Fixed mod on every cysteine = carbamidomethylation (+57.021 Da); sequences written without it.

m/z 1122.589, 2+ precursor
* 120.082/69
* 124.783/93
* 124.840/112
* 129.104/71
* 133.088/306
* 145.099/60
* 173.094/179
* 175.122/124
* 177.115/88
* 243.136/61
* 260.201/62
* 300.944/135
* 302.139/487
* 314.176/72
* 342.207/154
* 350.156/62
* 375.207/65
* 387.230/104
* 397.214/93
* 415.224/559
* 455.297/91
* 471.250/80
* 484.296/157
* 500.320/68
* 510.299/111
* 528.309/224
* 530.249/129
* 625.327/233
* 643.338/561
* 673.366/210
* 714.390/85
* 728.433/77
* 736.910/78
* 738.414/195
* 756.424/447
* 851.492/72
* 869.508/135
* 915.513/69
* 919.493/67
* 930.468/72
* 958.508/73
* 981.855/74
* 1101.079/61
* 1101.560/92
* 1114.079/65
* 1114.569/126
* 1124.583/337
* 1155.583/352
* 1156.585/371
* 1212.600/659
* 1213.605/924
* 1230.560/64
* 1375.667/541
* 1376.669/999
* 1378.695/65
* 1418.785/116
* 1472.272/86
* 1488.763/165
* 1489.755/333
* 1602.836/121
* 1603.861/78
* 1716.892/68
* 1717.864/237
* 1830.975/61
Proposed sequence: TAELIDLIYGPQSETESHLK
Confidence: 99%
Other possibilities: nothing close
PTMs: none | Chemical formula: C99H158N24O35 | Calculated mass: 2243.1321 Da | Matched intensity: 61% | Cleavages seen: 13 of 19 | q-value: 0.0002 | Order taken from the database: T1-A2, P11-Q12, S13-E14, T15-E16, S17-H18, L19-K20
Assigned peaks:
  260.201 y2
  484.296 y4
  714.390 y6
  930.468 y8
  1155.583 y10
  1212.600 y11
  1375.667 y12
  1488.763 y13
  173.094 b2
  302.139 b3
  415.224 b4
  528.309 b5
  643.338 b6
  756.424 b7
  869.508 b8
  129.104 y1-H2O
  397.214 b4-H2O
  510.299 b5-H2O
  625.327 b6-H2O
  738.414 b7-H2O
  851.492 b8-H2O
  145.099 a2
  387.230 a4
  728.433 a7
  1114.079 precursor-NH3^2
  243.136 internal EL
  314.176 internal AEL
  342.207 internal LID
  471.250 internal ELID
  1156.585 y10 13C
  1213.605 y11 13C

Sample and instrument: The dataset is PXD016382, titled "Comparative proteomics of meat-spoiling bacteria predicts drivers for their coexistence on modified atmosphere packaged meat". Sample conditions: material: bacterial cells; medium: meat simulation medium; time: exponential growth phase. Digestion: trypsin. The mass spectrometer used was Q Exactive HF-X, with HCD as the fragmentation method.